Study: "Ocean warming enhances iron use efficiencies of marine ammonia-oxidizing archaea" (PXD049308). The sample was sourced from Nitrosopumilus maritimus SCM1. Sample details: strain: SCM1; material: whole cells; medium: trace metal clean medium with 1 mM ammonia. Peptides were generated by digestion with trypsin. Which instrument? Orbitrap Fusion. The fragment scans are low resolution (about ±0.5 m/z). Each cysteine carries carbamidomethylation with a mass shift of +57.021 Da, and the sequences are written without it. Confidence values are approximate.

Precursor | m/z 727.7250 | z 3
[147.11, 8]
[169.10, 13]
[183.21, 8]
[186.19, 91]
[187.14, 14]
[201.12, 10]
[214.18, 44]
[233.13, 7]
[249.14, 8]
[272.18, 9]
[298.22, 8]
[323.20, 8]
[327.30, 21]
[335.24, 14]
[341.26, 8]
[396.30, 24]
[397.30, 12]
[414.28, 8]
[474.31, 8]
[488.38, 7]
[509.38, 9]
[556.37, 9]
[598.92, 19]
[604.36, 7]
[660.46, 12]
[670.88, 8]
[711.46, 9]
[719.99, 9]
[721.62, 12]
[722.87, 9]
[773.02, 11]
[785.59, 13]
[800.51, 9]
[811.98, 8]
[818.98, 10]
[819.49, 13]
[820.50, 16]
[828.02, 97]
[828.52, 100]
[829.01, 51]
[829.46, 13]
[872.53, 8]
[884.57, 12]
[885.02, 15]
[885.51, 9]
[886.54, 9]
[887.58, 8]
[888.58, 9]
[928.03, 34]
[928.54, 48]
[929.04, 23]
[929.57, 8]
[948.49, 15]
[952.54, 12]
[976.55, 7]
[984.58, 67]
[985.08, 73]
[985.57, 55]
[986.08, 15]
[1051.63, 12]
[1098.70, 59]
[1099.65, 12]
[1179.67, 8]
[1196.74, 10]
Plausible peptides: {"NVLSIPISGDSDRLEHITSK": "90%"}
Mods: none
Chemical formula: C93H157N27O33
Mass error: +4.3 ppm
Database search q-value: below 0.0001
From protein: Copper amine oxidase-like protein (Nmar_0471, A9A181)
Protein's organism: Nitrosopumilus maritimus
Measured neutral mass: 2180.153 Da
Peak identities:
147.11	y(1)
186.19	a(2)
214.18	b(2)
327.30	b(3)
335.24	y(3)
396.30	b(4)-H2O or y(10)³⁺
414.28	b(4)
509.38	b(5)-H2O
722.87	y(13)²⁺
828.02	y(15)²⁺
884.57	y(16)²⁺
928.03	y(17)²⁺
984.58	y(18)²⁺
1098.70	y(9)
1099.65	y(9) iso1